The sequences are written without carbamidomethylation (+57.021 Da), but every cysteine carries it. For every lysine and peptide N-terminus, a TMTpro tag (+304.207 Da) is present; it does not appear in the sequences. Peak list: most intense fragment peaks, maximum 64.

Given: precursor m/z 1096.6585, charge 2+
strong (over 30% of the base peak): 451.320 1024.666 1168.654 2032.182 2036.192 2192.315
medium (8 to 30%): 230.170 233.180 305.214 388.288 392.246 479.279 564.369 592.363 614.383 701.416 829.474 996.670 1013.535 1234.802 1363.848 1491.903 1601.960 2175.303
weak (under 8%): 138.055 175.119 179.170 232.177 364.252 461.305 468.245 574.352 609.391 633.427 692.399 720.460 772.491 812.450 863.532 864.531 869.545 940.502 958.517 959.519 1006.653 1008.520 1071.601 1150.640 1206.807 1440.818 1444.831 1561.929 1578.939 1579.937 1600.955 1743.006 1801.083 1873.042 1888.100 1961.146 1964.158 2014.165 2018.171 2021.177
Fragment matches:
305.21 → whole tag
364.25 → a1+
392.25 → b1+
451.32 → y1+
468.25 → int. PLEQ
479.28 → b2+
564.37 → a3+
574.35 → b3-H2O+
592.36 → b3+
609.39 → b6-NH3++
614.38 → y2+
633.43 → int. SIK
701.42 → y3+
772.49 → int. KPLE
812.45 → y4-NH3+
829.47 → y4+
940.50 → y5-H2O+
958.52 → y5+
996.67 → a4+
1006.65 → b4-H2O+
1024.67 → b4+
1071.60 → y6+
1150.64 → y7-H2O+
1168.65 → y7+
1206.81 → a6+
1234.80 → b6+
1363.85 → b7+
1491.90 → b8+
1578.94 → b9+
1579.94 → b9+ 13C
1600.96 → y8+
1601.96 → y8+ 13C
1801.08 → y10+
2192.32 → p+
Peptide: SSIKPLEQSYK 99%
Modifications: only the fixed ones; Chemical formula: C81[13C]21H169N17[15N]6O28; Mass error: -0.4 ppm; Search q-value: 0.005; Protein: Sarcalumenin (SRL, Q86TD4); Species: Homo sapiens; Specificity: one end was not made by the enzyme

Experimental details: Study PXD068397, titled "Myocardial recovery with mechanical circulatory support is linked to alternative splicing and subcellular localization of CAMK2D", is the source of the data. The sample comes from Homo sapiens. The digestion used trypsin. Instrument | Q Exactive HF-X. Peaks come from MaxQuant's processed lists, in which most multiply charged fragments are given as 1+.